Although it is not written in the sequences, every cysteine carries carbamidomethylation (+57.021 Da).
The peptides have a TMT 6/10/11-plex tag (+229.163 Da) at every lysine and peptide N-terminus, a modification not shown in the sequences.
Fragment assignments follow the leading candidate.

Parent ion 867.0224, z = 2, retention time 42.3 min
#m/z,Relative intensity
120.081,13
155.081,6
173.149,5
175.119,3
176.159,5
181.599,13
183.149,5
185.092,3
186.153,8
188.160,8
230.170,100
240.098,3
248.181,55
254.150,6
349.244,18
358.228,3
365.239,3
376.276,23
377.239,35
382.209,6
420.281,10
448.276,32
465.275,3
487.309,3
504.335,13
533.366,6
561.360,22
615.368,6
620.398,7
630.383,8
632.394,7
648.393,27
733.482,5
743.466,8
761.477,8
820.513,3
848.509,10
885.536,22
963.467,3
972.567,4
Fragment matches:
376.276 y1
504.335 y2
632.394 y3
885.536 y6
972.567 y7
377.239 b1
448.276 b2
561.360 b3
648.393 b4
761.477 b5
848.509 b6
487.309 y2-NH3
615.368 y3-NH3
630.383 b4-H2O
743.466 b5-H2O
349.244 a1
420.281 a2
533.366 a3
620.398 a4
733.482 a5
820.513 a6
155.081 internal PG
185.092 internal SP
254.150 internal PGV
382.209 internal PGVQ
120.081 imm(F)
230.170 whole tag
Candidate sequences:
1) FALSLSPGVQQK (secure)
Modified residues: only the fixed ones
Chemical formula: C74[13C]8H135N17[15N]2O21
Mass error: +0.8 ppm
Matched intensity: 78%
Bonds covered: 9 of 11
Taxon: Rattus norvegicus
Neutral mass: 1732.030 Da
Order not fixed by the main ion series: P7-V9

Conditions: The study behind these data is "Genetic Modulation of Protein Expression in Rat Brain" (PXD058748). Sample organism: Rattus norvegicus. Conditions of this sample: material: whole brain. The sample was digested using trypsin. Tandem mass spectra were obtained on Orbitrap Fusion by means of HCD fragmentation.